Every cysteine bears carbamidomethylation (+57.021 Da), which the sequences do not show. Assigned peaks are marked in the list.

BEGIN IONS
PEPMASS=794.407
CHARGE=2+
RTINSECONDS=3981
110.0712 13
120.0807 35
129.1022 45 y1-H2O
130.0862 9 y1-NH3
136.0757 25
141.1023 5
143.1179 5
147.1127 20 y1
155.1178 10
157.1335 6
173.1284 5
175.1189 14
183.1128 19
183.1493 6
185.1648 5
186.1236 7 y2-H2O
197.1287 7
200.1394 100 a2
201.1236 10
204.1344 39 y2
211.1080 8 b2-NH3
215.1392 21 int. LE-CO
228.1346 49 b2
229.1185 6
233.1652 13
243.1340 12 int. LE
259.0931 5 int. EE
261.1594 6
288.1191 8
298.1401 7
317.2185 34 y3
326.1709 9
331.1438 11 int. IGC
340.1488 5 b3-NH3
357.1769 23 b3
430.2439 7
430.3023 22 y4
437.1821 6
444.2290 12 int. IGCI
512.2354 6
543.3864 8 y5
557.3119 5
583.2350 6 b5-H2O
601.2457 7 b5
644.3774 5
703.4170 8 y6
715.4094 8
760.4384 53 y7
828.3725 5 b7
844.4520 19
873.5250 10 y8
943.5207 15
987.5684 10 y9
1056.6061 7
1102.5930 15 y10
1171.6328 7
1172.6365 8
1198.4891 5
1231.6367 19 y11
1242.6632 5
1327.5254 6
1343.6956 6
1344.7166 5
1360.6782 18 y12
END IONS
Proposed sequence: NLEEDNIGCIILGK (confidence 0.99)
Formula: C67H114N18O24S
Explained intensity: 63%
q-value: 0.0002
Cleavage: one end was not made by the enzyme
Residues whose order the peaks leave open: N1-L2

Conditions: Digestion of the proteins employed trypsin. The instrument in this experiment was Orbitrap Exploris 480; ions were fragmented by HCD.